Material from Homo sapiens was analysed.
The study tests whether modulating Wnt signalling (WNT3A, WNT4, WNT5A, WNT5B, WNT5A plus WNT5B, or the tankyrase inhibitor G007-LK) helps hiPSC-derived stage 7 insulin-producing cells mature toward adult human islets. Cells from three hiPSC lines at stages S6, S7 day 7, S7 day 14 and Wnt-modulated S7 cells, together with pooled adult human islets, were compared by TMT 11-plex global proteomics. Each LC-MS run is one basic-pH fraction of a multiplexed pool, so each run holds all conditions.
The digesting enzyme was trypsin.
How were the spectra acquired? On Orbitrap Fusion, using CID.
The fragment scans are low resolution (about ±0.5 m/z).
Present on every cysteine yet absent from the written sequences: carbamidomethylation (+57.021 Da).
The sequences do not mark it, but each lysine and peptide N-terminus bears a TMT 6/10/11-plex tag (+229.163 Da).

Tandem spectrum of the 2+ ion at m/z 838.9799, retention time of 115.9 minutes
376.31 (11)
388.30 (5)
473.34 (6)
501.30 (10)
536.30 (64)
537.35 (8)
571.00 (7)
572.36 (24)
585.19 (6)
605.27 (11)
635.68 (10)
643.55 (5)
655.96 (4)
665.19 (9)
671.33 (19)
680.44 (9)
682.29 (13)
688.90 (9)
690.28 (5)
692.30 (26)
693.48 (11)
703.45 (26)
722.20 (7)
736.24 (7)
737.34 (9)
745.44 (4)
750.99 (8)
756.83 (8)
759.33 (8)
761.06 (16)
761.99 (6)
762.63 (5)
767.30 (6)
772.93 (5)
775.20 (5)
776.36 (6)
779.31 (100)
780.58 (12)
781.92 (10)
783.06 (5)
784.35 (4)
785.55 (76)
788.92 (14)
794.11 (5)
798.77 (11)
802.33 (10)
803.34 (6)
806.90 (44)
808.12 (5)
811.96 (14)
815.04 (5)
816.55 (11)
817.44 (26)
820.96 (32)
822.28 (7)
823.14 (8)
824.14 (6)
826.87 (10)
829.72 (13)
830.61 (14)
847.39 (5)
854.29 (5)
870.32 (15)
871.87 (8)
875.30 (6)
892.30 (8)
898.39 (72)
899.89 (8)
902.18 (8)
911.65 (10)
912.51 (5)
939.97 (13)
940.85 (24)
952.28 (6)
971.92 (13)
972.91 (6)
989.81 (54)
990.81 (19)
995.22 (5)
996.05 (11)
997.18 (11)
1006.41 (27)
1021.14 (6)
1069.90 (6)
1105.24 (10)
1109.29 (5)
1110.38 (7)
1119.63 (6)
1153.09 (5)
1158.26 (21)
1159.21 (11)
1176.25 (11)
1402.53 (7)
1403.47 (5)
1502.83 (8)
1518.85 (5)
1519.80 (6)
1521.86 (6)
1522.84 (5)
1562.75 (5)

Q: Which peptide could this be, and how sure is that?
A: GTLAVNIPPPPTDR
How sure: confident

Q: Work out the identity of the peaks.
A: 585.19 = y5; 682.29 = y6; 779.31 = y7; 1006.41 = y9; 388.30 = b2; 501.30 = b3; 572.36 = b4; 671.33 = b5; 785.55 = b6; 898.39 = b7; 1502.83 = b13; 665.19 = y6-17; 875.30 = y8-17; 767.30 = b6-18; 473.34 = a3; 829.72 = prec-18^2+

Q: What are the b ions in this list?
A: b2, b3, b4, b5, b6, b7 and b13.

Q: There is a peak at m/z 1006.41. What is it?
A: The peak at m/z 1006.41 is y9: the last 9 residues (NIPPPPTDR), charge 1+.